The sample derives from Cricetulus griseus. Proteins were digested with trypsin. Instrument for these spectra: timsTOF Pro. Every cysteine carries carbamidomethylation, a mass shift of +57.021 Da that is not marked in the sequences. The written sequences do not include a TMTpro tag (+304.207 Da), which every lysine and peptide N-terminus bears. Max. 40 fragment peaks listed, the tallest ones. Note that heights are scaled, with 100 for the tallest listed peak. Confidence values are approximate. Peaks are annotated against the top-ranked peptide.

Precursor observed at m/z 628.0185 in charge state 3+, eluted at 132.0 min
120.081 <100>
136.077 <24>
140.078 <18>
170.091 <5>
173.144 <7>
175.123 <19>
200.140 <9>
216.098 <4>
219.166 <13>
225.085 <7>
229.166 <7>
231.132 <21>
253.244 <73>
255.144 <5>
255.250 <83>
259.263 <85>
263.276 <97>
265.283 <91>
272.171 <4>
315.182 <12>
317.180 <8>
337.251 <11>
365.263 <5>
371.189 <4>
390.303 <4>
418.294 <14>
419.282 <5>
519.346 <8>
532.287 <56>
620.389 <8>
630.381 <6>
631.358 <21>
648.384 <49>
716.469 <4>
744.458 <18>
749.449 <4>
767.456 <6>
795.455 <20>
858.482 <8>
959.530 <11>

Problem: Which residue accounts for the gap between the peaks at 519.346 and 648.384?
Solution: Gap: 129.038 | Match: glutamate (E) | Residue mass: 129.043

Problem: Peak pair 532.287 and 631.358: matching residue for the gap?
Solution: With a residue mass of 99.068, valine (V) matches the gap of 99.071.

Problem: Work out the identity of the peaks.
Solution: 120.081 is Imm-F | 532.287 is y4+ | 648.384 is b3+ | 136.077 is Imm-Y | 631.358 is y5+ | 795.455 is b4+ | 418.294 is b1+ | 959.530 is y8+ | 858.482 is y7+ | 620.389 is a3+ | 519.346 is b2+ | 630.381 is b3-H2O+ | 767.456 is a4+ | 255.144 is y2-NH3+ | 390.303 is a1+ | 272.171 is y2+

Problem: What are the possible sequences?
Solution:
  LTEFQTNLVPYPR | 99%

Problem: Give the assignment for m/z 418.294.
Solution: At m/z 418.294: b1+, corresponding to the first residue (L), charge 1+.

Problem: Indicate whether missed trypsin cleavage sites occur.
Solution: There are none.

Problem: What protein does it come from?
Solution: Tubulin alpha-1A chain (TUBA1A, P68362), residues 252 to 264 (shared; other genes: 13).